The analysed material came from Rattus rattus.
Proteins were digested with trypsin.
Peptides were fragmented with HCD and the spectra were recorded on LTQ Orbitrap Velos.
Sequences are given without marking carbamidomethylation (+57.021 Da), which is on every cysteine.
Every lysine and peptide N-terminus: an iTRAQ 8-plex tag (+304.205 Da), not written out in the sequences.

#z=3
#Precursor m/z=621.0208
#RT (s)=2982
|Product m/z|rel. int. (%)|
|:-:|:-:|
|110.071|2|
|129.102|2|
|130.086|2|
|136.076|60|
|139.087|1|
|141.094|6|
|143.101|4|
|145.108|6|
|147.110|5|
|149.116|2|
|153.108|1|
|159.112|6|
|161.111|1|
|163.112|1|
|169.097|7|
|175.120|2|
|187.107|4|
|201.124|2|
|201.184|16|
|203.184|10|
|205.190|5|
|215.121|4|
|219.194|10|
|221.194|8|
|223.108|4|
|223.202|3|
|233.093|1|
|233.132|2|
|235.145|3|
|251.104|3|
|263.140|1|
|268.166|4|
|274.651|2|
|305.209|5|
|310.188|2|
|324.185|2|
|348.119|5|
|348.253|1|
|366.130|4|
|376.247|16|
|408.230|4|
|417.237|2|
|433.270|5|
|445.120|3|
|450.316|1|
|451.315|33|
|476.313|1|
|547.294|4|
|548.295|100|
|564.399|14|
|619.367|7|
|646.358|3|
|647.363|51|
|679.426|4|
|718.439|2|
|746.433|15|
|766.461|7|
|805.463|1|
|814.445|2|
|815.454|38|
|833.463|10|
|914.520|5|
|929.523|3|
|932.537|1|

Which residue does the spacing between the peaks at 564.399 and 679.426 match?
The interval measures 115.027 and matches aspartate (D), residue mass 115.027.

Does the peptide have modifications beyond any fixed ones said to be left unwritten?
No modification to report.

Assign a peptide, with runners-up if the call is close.
AGDVVSVYSDIK - 99%

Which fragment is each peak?
mz,ion
548.295,b3
136.076,immonium Y
647.363,b4
815.454,b6-H2O
451.315,y1
376.247,b1
746.433,b5
564.399,y2
833.463,b6
619.367,a4
766.461,y4
169.097,int. VS-H2O
159.112,int. VS-CO
914.520,b7-H2O
433.270,b2
348.119,int. YSD-H2O
305.209,cleaved tag
679.426,y3
187.107,int. VS
366.130,int. YSD
223.108,int. YS-CO
929.523,y5
235.145,int. VY-CO
251.104,int. YS
718.439,a5
932.537,b7
263.140,int. VY
233.093,int. YS-H2O
348.253,a1
805.463,a6

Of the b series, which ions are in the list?
b1, b2, b3, b4, b5, b6 and b7.

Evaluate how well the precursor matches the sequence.
With a calculated m/z of 621.0224, the error comes to -2.6 ppm.

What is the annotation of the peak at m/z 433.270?
The peak at m/z 433.270 is b2: the first 2 residues (AG), charge 1+.

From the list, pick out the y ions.
y1, y2, y3, y4 and y5.